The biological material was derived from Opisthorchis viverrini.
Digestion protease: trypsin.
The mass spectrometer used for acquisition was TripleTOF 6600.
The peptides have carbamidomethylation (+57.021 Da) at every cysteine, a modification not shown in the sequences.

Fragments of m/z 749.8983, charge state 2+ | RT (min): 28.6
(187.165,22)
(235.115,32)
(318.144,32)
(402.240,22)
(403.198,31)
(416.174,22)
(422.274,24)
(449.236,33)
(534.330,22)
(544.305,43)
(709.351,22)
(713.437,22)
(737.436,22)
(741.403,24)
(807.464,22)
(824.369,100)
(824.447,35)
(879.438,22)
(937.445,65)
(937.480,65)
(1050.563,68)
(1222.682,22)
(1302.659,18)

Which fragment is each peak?
402.24 = y3 +VQR, 709.35 = y6 +GYS, 824.37 = y7 +D, 937.48 = y8 +I, 1050.56 = y9 +L, 235.12 = b2 +YA, 449.24 = b4 +TL, 318.14 = b3-18, 544.31 = b5-18, 741.40 = p-17^2

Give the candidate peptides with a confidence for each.
YATLLIDGYSVQR
Reliability: 99%
Other candidates: n/a

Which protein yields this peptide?
C2 domain-containing protein (T265_07149, A0A074ZQ02), residues 356 to 368; it is shared, with other genes numbering 1.

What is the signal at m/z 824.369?
The annotation at m/z 824.369 is y7, which stands for the last 7 residues (DGYSVQR), charge 1+.

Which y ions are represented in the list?
y3, y6, y7, y8 and y9.